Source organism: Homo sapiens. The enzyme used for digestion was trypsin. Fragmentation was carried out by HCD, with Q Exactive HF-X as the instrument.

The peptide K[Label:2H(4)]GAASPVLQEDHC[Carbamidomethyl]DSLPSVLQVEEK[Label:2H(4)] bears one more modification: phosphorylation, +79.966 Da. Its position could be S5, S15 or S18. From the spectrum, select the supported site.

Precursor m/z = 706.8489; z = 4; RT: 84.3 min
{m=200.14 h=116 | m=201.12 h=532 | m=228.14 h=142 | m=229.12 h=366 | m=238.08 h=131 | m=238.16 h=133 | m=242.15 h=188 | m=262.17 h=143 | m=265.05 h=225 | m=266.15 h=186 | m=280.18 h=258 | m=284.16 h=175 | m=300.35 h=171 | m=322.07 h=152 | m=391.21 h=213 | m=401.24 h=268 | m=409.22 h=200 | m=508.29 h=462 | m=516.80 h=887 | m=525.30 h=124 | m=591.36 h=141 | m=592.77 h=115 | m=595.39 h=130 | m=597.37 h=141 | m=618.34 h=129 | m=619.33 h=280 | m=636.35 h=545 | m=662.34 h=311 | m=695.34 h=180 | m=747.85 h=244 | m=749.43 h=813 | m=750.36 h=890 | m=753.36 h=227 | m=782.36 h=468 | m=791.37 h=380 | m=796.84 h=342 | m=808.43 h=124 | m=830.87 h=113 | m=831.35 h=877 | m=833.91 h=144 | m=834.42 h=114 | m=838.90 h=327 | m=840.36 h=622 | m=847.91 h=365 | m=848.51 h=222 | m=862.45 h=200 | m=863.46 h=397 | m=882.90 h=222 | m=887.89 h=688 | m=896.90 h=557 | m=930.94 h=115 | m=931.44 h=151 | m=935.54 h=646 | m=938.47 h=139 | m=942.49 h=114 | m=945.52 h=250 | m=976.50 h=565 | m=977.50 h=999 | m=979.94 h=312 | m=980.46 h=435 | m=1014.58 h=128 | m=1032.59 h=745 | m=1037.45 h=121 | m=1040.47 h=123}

b(7) at 695.34, b(14)++ at 796.84 and b(8) at 808.43: consistent with S5, not with S15. Putting the modification on S5 matches y(9)++ at 516.80, y(8) at 935.54 and y(9) at 1032.59; putting it on S18 does not. The peptide is K[Label:2H(4)]GAAS[Phospho]PVLQEDHC[Carbamidomethyl]DSLPSVLQVEEK[Label:2H(4)], with the modification on S5.

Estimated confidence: 0.99
What each peak is: y(9)++ 516.80, b(15)-H2O++ 831.35, y(6) 749.43, y(9) 1032.59, b(16)-H2O++ 887.89, y(8) 935.54, b(15)++ 840.36, b(16)++ 896.90, y(5) 636.35, b(5)-H3PO4++ 201.12, y(4) 508.29, b(15)-H3PO4++ 791.37, internal-VE 229.12, b(16)-H3PO4++ 847.91, b(14)++ 796.84, b(18)-H2O++ 979.94, y(5)-NH3 619.33, b(5)-H3PO4 401.24, y(2) 280.18, b(14)-H3PO4++ 747.85, y(7) 848.51, y(3)-H2O 391.21, y(3) 409.22, internal-LQ 242.15, internal-PSV-H2O 266.15, b(7) 695.34, internal-PSV 284.16, y(2)-H2O 262.17, internal-QV 228.14, b(7)-H3PO4 597.37, y(5)-H2O 618.34, y(9)-H2O 1014.58, b(8) 808.43, internal-PSVLQ 525.30, internal-QV-CO 200.14